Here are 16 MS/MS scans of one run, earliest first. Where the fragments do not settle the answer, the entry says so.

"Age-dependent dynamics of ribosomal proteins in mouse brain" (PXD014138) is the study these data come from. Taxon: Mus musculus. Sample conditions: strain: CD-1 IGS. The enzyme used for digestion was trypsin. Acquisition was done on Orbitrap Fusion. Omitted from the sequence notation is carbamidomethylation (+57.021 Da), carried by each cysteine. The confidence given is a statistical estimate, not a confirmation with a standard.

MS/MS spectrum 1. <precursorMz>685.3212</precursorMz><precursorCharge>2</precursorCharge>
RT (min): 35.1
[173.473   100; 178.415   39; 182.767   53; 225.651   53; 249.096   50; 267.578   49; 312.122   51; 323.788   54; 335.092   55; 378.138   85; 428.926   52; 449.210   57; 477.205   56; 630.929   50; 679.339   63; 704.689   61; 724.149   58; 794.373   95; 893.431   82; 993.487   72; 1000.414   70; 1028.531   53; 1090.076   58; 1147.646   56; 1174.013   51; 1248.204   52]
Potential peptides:
1. [Gln->pyro-Glu]-QHEVVDSAGTSTR 0.90
Calculated monoisotopic mass: 1368.6270 Da
Order taken from the database: Q1-H2, S7-R13
Identified fragments:
mz,ion
249.096,b2
378.138,b3
449.210,a4
477.205,b4
679.339,y7
794.373,y8
893.431,y9

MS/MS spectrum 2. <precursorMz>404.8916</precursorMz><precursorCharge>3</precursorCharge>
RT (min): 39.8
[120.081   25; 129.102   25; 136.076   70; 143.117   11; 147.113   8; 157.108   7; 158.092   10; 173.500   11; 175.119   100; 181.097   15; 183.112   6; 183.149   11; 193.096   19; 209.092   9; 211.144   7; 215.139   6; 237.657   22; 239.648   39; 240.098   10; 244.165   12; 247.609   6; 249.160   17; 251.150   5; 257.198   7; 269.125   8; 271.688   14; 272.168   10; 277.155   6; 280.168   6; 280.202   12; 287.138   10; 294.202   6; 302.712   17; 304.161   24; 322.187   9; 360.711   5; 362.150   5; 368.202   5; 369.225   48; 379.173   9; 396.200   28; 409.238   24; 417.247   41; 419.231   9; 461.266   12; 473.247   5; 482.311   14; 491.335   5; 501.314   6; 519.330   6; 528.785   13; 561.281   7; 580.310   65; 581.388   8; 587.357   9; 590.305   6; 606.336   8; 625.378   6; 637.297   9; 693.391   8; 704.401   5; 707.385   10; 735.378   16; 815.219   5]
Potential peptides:
1. [Gln->pyro-Glu]-QQRPLEFRR 0.99
Calculated monoisotopic mass: 1211.6523 Da
Order taken from the database: Q1-Q2, F7-R8
Identified fragments:
mz,ion
120.081,imm F
157.108,y1-H2O
158.092,y1-NH3
175.119,y1
239.648,y3^2+
240.098,b2
360.711,y5^2+
368.202,a3
379.173,b3-NH3
396.200,b3
409.238,y6^2+
461.266,y3-NH3
590.305,y4-NH3
606.336,b5
707.385,a6
735.378,b6
Probably co-isolated: KKYVIYIER, charge 3, m/z 404.58; its peaks: b2 257.198, y2 304.161, y3 417.247, b4 519.330, y4 580.310, y5 693.391

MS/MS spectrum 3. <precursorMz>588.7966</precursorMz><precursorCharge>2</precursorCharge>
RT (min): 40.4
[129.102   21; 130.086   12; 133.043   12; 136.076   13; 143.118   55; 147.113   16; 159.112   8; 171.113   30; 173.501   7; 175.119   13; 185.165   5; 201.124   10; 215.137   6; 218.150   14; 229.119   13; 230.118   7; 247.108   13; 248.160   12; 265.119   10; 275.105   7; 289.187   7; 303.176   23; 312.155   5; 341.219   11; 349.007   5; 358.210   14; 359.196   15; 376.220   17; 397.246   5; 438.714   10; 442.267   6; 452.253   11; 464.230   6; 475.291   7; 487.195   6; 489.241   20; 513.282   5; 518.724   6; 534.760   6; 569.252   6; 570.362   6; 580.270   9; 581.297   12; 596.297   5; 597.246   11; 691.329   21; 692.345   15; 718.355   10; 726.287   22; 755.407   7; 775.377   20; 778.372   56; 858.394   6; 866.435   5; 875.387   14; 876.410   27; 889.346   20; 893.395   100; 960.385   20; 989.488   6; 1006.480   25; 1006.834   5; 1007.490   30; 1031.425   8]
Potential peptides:
1. GIIDSTTGEQR 0.99
Calculated monoisotopic mass: 1175.5782 Da
Order taken from the database: G1-I2, S5-T7, G8-E9
Identified fragments:
mz,ion
143.118,a2
171.113,b2
175.119,y1
303.176,y2
489.241,y4
778.372,y7
875.387,y8-H2O
893.395,y8
1006.480,y9
1007.490,y9 isotope

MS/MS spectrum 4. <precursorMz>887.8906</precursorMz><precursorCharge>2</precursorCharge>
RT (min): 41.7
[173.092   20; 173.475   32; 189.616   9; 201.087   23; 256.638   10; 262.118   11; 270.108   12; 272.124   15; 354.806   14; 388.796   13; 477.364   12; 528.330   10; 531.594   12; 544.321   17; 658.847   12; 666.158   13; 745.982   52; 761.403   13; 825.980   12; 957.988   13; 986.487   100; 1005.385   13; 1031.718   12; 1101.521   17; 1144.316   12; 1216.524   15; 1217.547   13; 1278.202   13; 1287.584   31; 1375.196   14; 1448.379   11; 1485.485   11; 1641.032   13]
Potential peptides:
1. AEATDADDPETDNAALR 0.90
Calculated monoisotopic mass: 1773.7653 Da
Order taken from the database: A1-E2, T4-D5, A6-D7, P9-D12, N13-R17
Identified fragments:
mz,ion
173.092,a2
201.087,b2
272.124,b3
544.321,y5
986.487,y9
1101.521,y10
1287.584,y12

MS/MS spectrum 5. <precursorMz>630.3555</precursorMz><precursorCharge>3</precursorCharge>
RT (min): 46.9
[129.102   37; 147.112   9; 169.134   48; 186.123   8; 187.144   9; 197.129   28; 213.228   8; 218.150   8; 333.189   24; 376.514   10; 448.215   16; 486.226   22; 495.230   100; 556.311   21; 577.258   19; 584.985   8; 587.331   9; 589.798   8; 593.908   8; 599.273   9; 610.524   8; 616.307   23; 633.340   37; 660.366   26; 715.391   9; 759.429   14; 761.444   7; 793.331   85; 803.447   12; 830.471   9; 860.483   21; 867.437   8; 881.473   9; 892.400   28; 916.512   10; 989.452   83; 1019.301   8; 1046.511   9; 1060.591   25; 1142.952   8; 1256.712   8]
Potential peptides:
1. KYNINPVSLTVGKQEAK 0.90
Calculated monoisotopic mass: 1888.0418 Da
Order taken from the database: K1-N5, P6-V7, S8-L9, G12-E15
Identified fragments:
mz,ion
129.102,y1-H2O
147.112,y1
218.150,y2
616.307,b5-NH3
633.340,b5
660.366,y6
759.429,y7
860.483,y8
1060.591,y10
1256.712,y12

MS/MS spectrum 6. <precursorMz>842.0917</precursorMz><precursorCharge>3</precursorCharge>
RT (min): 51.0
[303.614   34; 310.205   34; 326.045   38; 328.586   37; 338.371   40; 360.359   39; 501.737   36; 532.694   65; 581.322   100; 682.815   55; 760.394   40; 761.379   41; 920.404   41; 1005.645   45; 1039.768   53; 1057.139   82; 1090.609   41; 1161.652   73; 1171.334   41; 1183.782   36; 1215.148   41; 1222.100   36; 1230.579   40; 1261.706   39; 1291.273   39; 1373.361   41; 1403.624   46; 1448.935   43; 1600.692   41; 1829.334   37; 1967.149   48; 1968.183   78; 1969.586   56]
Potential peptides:
1. KHERPESLLAPAQFCAAEQDVK 0.60
Identified fragments:
mz,ion
581.322,b10^2+
760.394,y7
920.404,y8
1090.609,b9
1161.652,b10

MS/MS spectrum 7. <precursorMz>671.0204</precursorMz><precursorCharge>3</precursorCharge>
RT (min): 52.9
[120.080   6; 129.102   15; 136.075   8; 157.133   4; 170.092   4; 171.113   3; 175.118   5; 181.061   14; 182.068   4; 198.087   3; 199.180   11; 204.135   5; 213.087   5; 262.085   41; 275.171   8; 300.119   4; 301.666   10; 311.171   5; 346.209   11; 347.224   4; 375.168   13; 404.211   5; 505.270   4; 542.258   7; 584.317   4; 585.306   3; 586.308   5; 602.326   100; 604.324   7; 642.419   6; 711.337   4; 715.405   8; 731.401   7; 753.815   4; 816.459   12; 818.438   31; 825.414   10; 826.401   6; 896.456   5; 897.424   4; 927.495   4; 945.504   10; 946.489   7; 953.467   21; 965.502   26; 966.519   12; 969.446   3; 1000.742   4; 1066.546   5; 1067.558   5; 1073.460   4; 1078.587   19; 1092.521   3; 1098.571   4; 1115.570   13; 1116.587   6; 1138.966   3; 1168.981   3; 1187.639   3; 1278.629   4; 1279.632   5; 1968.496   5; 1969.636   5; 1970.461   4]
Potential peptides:
1. KNPSDPSVAGLETIPTATGR 0.99
Calculated monoisotopic mass: 2010.0382 Da
Order taken from the database: K1-D5, P6-V8, T16-G19
Identified fragments:
mz,ion
175.118,y1
300.119,internal PSD
301.666,y6^2+
404.211,b8-H2O^2+
505.270,y5
542.258,b5
584.317,y6-H2O
585.306,y6-NH3
602.326,y6
715.405,y7
816.459,y8
825.414,b8
896.456,b9
927.495,y9-H2O
945.504,y9
953.467,b10
1066.546,b11
1067.558,b11 isotope
1098.571,y11-NH3
1278.629,b13-H2O
1279.632,b13-NH3

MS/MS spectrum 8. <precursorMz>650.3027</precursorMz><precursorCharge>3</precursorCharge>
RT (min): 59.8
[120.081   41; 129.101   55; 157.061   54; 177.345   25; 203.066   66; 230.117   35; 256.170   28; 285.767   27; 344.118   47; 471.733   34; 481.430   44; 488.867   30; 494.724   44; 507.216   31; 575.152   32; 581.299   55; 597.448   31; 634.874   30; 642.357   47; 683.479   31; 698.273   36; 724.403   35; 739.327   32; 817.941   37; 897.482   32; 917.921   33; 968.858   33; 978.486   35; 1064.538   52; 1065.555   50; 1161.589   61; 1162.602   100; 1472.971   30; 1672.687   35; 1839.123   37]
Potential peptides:
1. SDENNDLPSSFTGYFKK 0.90
Calculated monoisotopic mass: 1947.8850 Da
Order taken from the database: S1-D2, E3-L7, S9-T12, G13-K17
Identified fragments:
mz,ion
120.081,imm F
129.101,y1-H2O
203.066,b2
344.118,internal NND
581.299,y10^2+
642.357,y5
1064.538,y9
1161.589,y10

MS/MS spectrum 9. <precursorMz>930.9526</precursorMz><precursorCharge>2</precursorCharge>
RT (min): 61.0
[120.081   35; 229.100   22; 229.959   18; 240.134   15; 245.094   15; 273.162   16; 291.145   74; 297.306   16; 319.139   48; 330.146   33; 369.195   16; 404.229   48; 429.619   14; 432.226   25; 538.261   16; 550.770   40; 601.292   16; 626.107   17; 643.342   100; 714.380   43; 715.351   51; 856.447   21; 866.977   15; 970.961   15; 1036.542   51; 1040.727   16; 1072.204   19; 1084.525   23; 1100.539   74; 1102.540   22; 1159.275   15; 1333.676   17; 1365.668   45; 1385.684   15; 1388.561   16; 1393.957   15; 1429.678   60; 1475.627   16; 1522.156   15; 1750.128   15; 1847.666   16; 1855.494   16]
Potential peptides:
1. GGGFLPMTPM[Oxidation]AAAPEGNVK 0.90
Calculated monoisotopic mass: 1859.8910 Da
Order taken from the database: G1-F4, P6-M7, P9-M10, P14-K19
Identified fragments:
mz,ion
120.081,imm F
229.100,internal PM
240.134,internal AAP
245.094,internal PM[Oxidation]
291.145,a4
319.139,b4
330.146,internal PMT
404.229,a5
432.226,b5
550.770,y11^2+
601.292,y12^2+
643.342,y6
714.380,y7
715.351,y14^2+
856.447,y9
1036.542,y11-CH4SO
1100.539,y11
1429.678,y14

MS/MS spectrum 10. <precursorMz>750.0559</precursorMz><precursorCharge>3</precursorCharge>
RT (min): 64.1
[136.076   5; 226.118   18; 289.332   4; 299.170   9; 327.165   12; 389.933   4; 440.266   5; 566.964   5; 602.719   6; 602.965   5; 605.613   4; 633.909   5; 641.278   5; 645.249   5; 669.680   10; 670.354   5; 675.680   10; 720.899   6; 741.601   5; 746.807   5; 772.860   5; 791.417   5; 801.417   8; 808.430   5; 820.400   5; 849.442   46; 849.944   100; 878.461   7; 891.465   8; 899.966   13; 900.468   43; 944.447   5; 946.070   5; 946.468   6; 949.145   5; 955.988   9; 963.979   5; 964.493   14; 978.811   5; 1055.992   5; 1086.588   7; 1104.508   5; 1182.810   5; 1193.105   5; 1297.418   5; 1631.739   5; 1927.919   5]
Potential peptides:
1. [Gln->pyro-Glu]-QLPQTPCTPRPLVSYSPAPR 0.90
Calculated monoisotopic mass: 2247.1470 Da
Order taken from the database: Q1-Q4, P6-C7, T8-R10, P11-S16, P17-R20
Identified fragments:
mz,ion
136.076,imm Y
327.165,internal PQT
440.266,y4
720.899,y13^2+
849.442,y15^2+
891.465,y16-NH3^2+
899.966,y16^2+
1086.588,y10

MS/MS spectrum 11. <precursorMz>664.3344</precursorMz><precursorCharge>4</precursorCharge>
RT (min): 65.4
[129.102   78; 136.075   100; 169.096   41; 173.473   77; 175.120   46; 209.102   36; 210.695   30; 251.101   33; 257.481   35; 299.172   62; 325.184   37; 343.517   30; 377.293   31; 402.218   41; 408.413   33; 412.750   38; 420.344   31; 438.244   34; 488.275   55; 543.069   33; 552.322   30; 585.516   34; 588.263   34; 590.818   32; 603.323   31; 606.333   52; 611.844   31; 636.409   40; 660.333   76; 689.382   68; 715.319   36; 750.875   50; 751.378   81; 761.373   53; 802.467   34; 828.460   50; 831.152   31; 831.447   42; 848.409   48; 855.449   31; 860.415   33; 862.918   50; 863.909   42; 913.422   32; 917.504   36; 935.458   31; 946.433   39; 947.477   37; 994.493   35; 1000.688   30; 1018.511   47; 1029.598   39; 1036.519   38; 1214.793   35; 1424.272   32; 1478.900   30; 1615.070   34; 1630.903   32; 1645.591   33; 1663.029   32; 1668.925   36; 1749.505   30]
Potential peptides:
1. AHLAGGVGPAVGWYHYAVSTGDEALR 0.90
Calculated monoisotopic mass: 2653.3037 Da
Order taken from the database: A1-H2, L3-V7, G8-A10, V11-Y16, G21-D22, E23-L25
Identified fragments:
mz,ion
136.075,imm Y
175.120,y1
209.102,b2
299.172,internal LAGG
325.184,internal VGPA
488.275,y4
606.333,b7
660.333,y6
761.373,y7
831.447,b10
848.409,y8
947.477,y9
1018.511,y10

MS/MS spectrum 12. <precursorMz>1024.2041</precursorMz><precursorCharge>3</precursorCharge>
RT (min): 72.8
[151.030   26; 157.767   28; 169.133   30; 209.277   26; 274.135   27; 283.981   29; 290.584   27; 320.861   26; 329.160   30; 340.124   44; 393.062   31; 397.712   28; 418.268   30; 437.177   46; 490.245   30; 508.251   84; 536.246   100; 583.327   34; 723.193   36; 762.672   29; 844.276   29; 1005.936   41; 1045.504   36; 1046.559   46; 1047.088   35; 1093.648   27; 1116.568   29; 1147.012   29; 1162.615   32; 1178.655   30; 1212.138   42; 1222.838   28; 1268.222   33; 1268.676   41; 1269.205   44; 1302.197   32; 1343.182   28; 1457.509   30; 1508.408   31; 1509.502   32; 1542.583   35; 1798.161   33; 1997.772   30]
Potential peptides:
1. [Gln->pyro-Glu]-QGNGPVLVCAPSNIAVDQLTEKIHQTGLK 0.60
Identified fragments:
mz,ion
340.124,b4
418.268,y4
437.177,b5
508.251,a6
536.246,b6
1046.559,y19^2+

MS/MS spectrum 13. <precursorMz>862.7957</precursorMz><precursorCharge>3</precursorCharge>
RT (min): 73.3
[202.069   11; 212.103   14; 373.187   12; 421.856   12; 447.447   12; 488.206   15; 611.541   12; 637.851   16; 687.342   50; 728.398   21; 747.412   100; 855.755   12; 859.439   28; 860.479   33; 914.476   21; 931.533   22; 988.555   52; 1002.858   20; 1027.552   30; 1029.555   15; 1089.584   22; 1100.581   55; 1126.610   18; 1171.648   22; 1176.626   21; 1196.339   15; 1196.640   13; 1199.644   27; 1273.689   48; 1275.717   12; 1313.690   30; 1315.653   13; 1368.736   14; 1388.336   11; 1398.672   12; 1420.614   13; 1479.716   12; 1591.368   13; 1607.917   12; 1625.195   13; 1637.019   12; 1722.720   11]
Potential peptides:
1. IREESLMLGAVNPSTGALPFQSLR 0.90
Calculated monoisotopic mass: 2585.3636 Da
Order taken from the database: I1-L6, L8-G9, A17-L18, P19-R24
Identified fragments:
mz,ion
212.103,internal NP
373.187,internal PFQ
728.398,b6
747.412,y6
859.439,b7
931.533,y8
988.555,y9
1029.555,b9
1089.584,y10
1100.581,b10
1171.648,a11
1176.626,y11
1199.644,b11
1273.689,y12
1313.690,b12

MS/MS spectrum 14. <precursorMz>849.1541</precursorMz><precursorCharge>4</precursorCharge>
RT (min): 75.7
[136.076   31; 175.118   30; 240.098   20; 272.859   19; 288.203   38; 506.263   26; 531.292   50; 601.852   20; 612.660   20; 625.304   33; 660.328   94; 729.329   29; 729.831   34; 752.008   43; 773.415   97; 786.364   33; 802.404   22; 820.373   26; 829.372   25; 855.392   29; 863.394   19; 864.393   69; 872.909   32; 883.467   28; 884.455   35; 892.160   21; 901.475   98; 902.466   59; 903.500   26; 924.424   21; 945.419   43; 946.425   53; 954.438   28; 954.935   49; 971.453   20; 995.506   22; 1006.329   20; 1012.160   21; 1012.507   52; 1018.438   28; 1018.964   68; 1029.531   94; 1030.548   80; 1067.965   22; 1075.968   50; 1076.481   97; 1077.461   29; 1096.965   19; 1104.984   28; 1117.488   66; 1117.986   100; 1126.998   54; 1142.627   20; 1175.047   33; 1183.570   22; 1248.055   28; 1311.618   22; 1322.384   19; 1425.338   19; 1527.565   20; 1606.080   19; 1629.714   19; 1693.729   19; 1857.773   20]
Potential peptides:
1. [Gln->pyro-Glu]-QLSDIEERHNHDLSSYQDTIQQLENELR 0.90
Calculated monoisotopic mass: 3392.5869 Da
Order taken from the database: Q1-R8, H9-D12, L13-S14, Y16-D18, N25-E26
Identified fragments:
mz,ion
136.076,imm Y
175.118,y1
288.203,y2
506.263,y8-H2O^2+
531.292,y4
660.328,y5
729.329,b12^2+
729.831,b12^2+ isotope
773.415,y6
820.373,b14-H2O^2+
829.372,b14^2+
864.393,b15-NH3^2+
872.909,b15^2+
883.467,y7-H2O
884.455,y7-NH3
901.475,y7
945.419,b16-H2O^2+
954.438,b8
1012.507,y8-NH3
1029.531,y8
1075.968,b18^2+
1117.488,b19-H2O^2+
1117.986,b19-NH3^2+
1142.627,y9

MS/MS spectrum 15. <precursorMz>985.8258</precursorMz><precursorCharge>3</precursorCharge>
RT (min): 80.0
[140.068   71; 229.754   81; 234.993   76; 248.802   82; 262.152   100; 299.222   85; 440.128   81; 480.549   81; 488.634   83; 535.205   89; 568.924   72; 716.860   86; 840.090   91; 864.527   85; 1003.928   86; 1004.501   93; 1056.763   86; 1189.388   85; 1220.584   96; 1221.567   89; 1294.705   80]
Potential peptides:
1. TKDQVAYSDASPFLVLSEASLEDLNSR 0.60
Identified fragments:
mz,ion
262.152,y2
716.860,y13^2+
1004.501,y9
1220.584,y11

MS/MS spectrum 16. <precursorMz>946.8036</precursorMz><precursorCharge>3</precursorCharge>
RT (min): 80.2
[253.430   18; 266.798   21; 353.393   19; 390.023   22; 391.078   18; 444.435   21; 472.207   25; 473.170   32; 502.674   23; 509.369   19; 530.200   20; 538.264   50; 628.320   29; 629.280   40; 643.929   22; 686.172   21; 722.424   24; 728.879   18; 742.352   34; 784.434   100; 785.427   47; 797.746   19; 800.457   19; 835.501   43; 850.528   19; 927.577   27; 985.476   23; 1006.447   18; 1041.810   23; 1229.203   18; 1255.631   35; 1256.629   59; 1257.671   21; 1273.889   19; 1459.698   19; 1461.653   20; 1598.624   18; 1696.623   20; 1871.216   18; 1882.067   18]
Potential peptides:
1. ALAGPLQAIPEMDFEPSSAEPLGNVER 0.60
Identified fragments:
mz,ion
472.207,internal PSSAE
473.170,internal PEMD
628.320,y12^2+
722.424,b8
784.434,y7
835.501,b9
1255.631,y12